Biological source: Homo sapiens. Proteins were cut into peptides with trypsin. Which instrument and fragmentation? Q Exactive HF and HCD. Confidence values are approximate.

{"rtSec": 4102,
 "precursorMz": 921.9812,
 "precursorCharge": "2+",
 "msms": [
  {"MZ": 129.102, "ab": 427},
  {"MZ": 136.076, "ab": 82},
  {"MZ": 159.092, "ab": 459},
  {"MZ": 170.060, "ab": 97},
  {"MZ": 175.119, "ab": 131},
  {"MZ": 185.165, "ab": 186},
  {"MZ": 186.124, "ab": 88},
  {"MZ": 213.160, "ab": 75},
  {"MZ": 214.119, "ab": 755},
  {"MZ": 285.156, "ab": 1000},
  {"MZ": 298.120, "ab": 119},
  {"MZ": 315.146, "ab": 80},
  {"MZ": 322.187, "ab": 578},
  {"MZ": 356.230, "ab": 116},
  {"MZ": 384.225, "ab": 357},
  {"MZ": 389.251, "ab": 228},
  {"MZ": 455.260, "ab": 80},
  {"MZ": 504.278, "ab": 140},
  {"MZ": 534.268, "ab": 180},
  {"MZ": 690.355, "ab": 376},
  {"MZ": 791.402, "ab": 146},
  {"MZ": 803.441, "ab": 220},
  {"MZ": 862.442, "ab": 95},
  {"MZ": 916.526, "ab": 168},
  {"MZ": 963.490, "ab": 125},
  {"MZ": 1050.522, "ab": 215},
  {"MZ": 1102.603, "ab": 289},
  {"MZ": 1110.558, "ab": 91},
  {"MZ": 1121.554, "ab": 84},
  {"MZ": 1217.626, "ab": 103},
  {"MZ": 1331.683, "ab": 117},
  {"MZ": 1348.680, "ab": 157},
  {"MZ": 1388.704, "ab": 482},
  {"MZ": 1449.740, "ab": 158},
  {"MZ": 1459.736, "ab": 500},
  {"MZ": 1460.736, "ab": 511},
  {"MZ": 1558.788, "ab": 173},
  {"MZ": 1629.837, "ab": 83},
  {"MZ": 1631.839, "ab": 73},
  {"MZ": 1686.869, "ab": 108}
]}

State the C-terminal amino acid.
R = arginine.

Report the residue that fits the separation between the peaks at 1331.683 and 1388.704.
The separation is 57.021, consistent with glycine (G) at residue mass 57.021.

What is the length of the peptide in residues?
16 residues in total.

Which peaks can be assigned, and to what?
mz,ion
175.119,y1 +R
389.251,y3 +IT
504.278,y4 +D
690.355,y5 +W
803.441,y6 +I
916.526,y7 +L
1102.603,y8 +W
1217.626,y9 +D
1331.683,y10 +N
1388.704,y11 +G
1459.736,y12 +A
1558.788,y13 +V
1629.837,y14 +A
1686.869,y15 +G
214.119,b2 +(+57.02)-VG
285.156,b3 +A
384.225,b4 +V
455.260,b5 +A
129.102,a1
186.124,a2
356.230,a4
159.092,imm(W)
1460.736,y12 M+1

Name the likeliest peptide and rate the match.
(+57.02)-VGAVAGNDWLIWDITR
Match confidence: very likely, 90%

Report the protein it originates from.
Nucleoporin Nup37 (NUP37, Q8NFH4), residues 224 to 239.

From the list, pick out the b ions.
b2, b3, b4 and b5.

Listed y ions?
y1, y3, y4, y5, y6, y7, y8, y9, y10, y11, y12, y13, y14 and y15.

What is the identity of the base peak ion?
m/z 285.156 = b3; the first 3 residues (VGA), charge 1+.